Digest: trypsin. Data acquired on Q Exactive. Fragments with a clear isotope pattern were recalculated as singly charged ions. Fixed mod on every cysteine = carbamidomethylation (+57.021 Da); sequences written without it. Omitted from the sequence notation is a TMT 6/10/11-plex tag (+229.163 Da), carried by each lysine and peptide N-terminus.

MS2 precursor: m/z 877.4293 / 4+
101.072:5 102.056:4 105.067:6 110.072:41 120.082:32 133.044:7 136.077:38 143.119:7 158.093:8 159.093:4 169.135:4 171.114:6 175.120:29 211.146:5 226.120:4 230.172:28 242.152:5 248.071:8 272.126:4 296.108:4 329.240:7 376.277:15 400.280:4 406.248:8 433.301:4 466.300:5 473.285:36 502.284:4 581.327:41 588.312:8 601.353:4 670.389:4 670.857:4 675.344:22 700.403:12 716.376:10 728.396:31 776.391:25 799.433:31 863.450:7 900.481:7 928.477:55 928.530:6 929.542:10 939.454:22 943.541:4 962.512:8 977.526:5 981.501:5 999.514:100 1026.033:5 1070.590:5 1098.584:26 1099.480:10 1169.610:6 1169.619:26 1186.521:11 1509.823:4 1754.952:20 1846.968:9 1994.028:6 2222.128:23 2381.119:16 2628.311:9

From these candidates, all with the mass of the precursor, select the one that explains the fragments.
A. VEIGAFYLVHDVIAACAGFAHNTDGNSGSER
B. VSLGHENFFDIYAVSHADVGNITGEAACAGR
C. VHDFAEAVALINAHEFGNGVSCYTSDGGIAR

Answer: C (VHDFAEAVALINAHEFGNGVSCYTSDGGIAR). The b and y ion matches total 2 for A, 2 for B and 22 for C.

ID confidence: confident, 99%
Interpreted peaks: 999.514 is b7, 928.477 is b6, 581.327 is b3, 110.072 is H immonium, 136.077 is Y immonium, 473.285 is y5, 120.082 is F immonium, 728.396 is b4, 799.433 is b5, 175.120 is y1, 230.172 is tag ion, 1169.619 is b9, 1098.584 is b8, 776.391 is y8, 2222.128 is b19, 939.454 is y9, 675.344 is y7, 700.403 is a4, 1186.521 is y11, 1099.480 is y10, 1846.968 is b15, 158.093 is y1-NH3, 588.312 is y6, 248.071 is internal-SC, 900.481 is a6, 329.240 is b1, 143.119 is internal-AV-CO, 133.044 is C(cam) immonium, 171.114 is internal-AV, 1994.028 is b16, 242.152 is internal-AVA, 1026.033 is b17++, 466.300 is b2, 1070.590 is a8, 981.501 is b7-H2O, 102.056 is E immonium, 1509.823 is b12, 272.126 is internal-AEA